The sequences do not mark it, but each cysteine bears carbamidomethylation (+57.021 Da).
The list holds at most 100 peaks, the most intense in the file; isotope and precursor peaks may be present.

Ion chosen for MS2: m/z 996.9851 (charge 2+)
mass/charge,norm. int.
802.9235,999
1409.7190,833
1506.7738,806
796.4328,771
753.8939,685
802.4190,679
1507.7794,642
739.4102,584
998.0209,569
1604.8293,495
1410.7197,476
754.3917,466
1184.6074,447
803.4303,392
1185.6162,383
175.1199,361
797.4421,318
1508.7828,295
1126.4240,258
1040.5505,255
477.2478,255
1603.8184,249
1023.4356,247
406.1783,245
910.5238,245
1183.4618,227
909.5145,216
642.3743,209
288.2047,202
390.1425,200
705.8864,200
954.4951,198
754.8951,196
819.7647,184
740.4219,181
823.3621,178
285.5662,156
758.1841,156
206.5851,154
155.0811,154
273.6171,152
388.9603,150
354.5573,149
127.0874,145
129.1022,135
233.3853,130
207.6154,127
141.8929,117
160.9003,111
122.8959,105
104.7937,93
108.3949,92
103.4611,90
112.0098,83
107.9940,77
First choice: GM[+15.9949]QGPPPQGSMLGPPQELR, 99%
Modifications: oxidation on M2
Chemical formula: C84H137N25O27S2
Calculated mass: 1991.9557 Da
Explained intensity: 68%
Bonds covered: 10 of 18
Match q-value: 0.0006
Taxon: Homo sapiens
Order not fixed by the main ion series: G1-G4, P7-Q8, G9-S10, P14-E17
Peak identities:
- 175.1199: y1
- 288.2047: y2
- 739.4102: y6
- 796.4328: y7
- 909.5145: y8
- 1040.5505: y9
- 1184.6074: y11
- 1409.7190: y13
- 1506.7738: y14
- 753.8939: y14++
- 1603.8184: y15
- 802.4190: y15++
- 390.1425: b4
- 127.0874: int GP-CO
- 155.0811: int GP
- 477.2478: int PPPQG
- 754.3917: y14++ isotope
- 754.8951: y14++ 2nd isotope
- 797.4421: y7 isotope
- 802.9235: y15++ isotope
- 803.4303: y15++ 2nd isotope
- 910.5238: y8 isotope
- 1185.6162: y11 isotope
- 1410.7197: y13 isotope
- 1507.7794: y14 isotope
- 1508.7828: y14 2nd isotope

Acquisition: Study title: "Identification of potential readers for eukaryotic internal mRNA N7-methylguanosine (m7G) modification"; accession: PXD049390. The sample analysed here came from Homo sapiens. Sample conditions: strain: HepG2; material: cell lysate; extract: biotinylated RNA probe streptavidin pull-down; fraction: gel band 02. The peptides result from digestion with trypsin. Tandem mass spectra were obtained on Orbitrap Fusion Lumos.